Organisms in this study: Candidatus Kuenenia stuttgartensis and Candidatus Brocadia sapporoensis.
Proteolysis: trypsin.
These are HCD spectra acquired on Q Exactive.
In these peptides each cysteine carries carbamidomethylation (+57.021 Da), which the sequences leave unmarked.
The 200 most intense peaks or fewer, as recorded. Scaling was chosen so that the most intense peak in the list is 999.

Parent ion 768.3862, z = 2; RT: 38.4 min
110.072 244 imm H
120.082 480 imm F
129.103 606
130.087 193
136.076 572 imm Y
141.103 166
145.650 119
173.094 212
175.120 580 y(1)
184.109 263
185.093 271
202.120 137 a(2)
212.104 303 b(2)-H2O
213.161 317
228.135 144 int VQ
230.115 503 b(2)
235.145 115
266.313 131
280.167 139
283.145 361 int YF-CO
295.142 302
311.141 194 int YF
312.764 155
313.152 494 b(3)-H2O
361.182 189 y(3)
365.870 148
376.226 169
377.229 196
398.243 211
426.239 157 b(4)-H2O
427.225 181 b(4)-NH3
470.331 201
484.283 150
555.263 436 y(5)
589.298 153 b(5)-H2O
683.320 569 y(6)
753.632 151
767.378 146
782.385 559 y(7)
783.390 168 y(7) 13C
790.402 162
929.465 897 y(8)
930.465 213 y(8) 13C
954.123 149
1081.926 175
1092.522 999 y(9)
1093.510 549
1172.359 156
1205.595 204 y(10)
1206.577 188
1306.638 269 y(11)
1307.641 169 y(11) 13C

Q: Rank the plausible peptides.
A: QTTIYFVQGHGER, probability 0.99

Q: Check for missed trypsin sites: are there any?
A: Zero.

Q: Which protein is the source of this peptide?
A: Uncharacterized protein (kuste3558, Q1Q2S9, Kuenenia stuttgartiensis), residues 241 to 253 (other genes whose proteins hold it: 2).

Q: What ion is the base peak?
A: For m/z 1092.522, the assignment is y(9): the last 9 residues (YFVQGHGER), charge 1+.

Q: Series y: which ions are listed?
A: y1, y3, y5, y6, y7, y8, y9, y10 and y11.